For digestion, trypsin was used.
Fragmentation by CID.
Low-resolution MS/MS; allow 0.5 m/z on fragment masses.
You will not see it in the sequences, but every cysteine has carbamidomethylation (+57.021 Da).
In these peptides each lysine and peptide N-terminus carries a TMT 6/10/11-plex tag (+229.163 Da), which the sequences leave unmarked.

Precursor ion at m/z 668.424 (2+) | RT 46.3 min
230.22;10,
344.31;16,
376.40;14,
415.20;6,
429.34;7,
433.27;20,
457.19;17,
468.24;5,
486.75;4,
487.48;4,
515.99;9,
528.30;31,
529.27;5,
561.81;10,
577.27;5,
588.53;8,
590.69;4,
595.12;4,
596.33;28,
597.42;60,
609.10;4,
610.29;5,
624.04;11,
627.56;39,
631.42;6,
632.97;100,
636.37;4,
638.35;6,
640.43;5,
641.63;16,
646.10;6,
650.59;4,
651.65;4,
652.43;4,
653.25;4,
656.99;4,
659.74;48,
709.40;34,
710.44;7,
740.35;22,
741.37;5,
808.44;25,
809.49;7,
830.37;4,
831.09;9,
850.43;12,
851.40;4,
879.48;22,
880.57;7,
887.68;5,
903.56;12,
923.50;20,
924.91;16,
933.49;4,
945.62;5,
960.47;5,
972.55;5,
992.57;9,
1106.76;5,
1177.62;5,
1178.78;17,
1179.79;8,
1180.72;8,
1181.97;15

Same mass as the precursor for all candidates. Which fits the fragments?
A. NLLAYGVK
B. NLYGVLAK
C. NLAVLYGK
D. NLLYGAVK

C. b and y ions matched to peaks: 7 for A, 7 for B, 14 for C and 6 for D.

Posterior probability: 99%
Peak labels:
376.40: y1
433.27: y2
596.33: y3
709.40: y4
808.44: y5
879.48: y6
992.57: y7
344.31: b1
457.19: b2
528.30: b3
627.56: b4
740.35: b5
903.56: b6
960.47: b7
415.20: y2-H2O
610.29: b4-NH3
429.34: a2
659.74: parent-H2O²⁺
529.27: b3 13C
710.44: y4 13C
741.37: b5 13C
809.49: y5 13C
880.57: y6 13C